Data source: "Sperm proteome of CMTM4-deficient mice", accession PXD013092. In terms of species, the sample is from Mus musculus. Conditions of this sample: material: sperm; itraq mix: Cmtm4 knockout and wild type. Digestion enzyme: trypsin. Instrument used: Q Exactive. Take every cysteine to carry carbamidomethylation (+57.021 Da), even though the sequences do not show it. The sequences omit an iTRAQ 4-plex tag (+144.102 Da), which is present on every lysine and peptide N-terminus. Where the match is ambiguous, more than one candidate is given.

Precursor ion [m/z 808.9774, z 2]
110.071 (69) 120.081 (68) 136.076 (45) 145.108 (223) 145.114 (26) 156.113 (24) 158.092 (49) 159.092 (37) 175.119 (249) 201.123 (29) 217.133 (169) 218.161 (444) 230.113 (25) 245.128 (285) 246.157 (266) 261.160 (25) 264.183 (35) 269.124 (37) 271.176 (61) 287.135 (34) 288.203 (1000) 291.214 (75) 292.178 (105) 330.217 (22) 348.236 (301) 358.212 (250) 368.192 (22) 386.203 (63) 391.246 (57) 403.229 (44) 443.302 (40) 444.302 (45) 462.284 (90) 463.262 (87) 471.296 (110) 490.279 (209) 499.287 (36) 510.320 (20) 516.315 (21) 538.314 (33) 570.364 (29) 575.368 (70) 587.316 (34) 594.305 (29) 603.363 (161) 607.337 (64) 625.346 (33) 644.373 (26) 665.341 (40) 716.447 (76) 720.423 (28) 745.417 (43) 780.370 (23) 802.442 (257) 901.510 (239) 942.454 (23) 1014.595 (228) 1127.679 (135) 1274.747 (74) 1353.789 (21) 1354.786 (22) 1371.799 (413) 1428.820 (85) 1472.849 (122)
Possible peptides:
#1 TPFLLVGTQIDLR: high
Modifications: only the fixed ones | Formula: C72[13C]3H125N18[15N]O20 | Theoretical neutral mass: 1615.9419 Da | Precursor mass error: -1.0 ppm | Matched intensity: 78% | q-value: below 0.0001 | Protein match: Cell division control protein 42 homolog (Cdc42, P60766) | Residues: 108-120 | Protein's organism: Mus musculus
Interpreted peaks: 175.119 y1 +R, 288.203 y2 +L, 403.229 y3 +D, 516.315 y4 +I, 644.373 y5 +Q, 745.417 y6 +T, 802.442 y7 +G, 901.510 y8 +V, 1014.595 y9 +L, 1127.679 y10 +L, 1274.747 y11 +F, 1371.799 y12 +P, 246.157 b1 +T, 490.279 b3 +PF, 603.363 b4 +L, 716.447 b5 +L, 158.092 y1-17, 271.176 y2-17, 386.203 y3-17, 499.287 y4-17, 1353.789 y12-18, 218.161 a1, 462.284 a3, 575.368 a4, 217.133 internal-PF-28, 230.113 internal-TQ, 245.128 internal-PF, 261.160 internal-FL, 269.124 internal-GTQ-18, 287.135 internal-GTQ, 358.212 internal-PFL, 471.296 internal-PFLL, 570.364 internal-PFLLV, 120.081 imm. F, 145.108 tag ion, 1354.786 y12-18 13C